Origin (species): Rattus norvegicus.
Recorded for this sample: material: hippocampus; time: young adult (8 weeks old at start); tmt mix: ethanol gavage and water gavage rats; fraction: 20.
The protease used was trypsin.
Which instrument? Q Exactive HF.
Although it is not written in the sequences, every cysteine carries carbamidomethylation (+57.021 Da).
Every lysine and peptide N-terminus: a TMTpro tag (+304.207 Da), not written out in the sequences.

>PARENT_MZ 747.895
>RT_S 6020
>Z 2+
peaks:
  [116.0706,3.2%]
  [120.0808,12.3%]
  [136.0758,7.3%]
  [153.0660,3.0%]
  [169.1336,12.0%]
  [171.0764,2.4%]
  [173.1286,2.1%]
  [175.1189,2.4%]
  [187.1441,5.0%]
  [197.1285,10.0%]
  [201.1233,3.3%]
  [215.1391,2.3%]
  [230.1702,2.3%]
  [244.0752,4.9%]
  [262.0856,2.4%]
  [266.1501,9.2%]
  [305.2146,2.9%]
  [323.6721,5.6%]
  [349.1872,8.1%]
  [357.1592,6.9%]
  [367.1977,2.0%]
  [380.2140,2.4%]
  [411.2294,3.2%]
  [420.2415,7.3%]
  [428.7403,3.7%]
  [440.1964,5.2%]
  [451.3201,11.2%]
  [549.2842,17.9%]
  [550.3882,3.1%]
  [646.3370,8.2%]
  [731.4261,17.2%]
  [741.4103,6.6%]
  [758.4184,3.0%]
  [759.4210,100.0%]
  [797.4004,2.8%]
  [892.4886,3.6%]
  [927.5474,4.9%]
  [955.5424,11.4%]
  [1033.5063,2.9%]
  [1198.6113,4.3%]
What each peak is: 380.2140 y3, 420.2415 b1, 549.2842 b2, 646.3370 b3, 759.4210 b4, 955.5424 b6, 741.4103 b4-18, 1198.6113 b8-18, 731.4261 a4, 927.5474 a6, 169.1336 internal-PV-28, 187.1441 internal-TI-28, 197.1285 internal-PV, 215.1391 internal-TI, 244.0752 internal-CT-18, 262.0856 internal-CT, 357.1592 internal-PVC, 120.0808 imm. F, 305.2146 cleaved tag
Interpretation: DEPLPVCTIF (99%)
Share of listed intensity explained: 73%
Bond coverage: 6 of 9
Peptide ends: one end was not made by the enzyme
Order not shown by the fragments: P5-V6, T8-F10